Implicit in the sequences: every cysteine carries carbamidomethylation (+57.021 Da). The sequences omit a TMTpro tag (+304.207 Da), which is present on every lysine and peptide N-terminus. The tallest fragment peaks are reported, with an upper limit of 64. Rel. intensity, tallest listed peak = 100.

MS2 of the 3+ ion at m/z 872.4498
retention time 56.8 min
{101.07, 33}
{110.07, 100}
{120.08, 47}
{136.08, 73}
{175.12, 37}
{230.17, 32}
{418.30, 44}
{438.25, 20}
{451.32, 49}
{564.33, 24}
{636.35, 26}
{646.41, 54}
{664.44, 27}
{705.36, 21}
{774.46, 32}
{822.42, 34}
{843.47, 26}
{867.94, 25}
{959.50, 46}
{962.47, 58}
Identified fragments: 175.12 y1+ +R; 636.35 y5+; 822.42 y6+ +W; 959.50 y7+ +H; 418.30 b1+ +L; 646.41 b3+ +LD; 774.46 b4+ +Q; 101.07 imm(Q); 110.07 imm(H); 120.08 imm(F); 136.08 imm(Y)
First choice: LLDQYQEFDSLHWFQSVR - high, 90%
PTMs: only the fixed ones; Bond coverage: 7 of 17; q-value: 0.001; Source protein: WASH complex subunit 4 (Washc4, Q3UMB9); Species: Mus musculus; Observed mass: 2614.328 Da; Residues whose order the peaks leave open: L2-D3, Y5-L11, F14-V17

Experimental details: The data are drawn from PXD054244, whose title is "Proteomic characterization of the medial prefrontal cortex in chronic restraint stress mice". Species sampled: Mus musculus. Experimental condition: material: medial prefrontal cortex. Digestion protease: trypsin. The measurements were made on Orbitrap Fusion Lumos.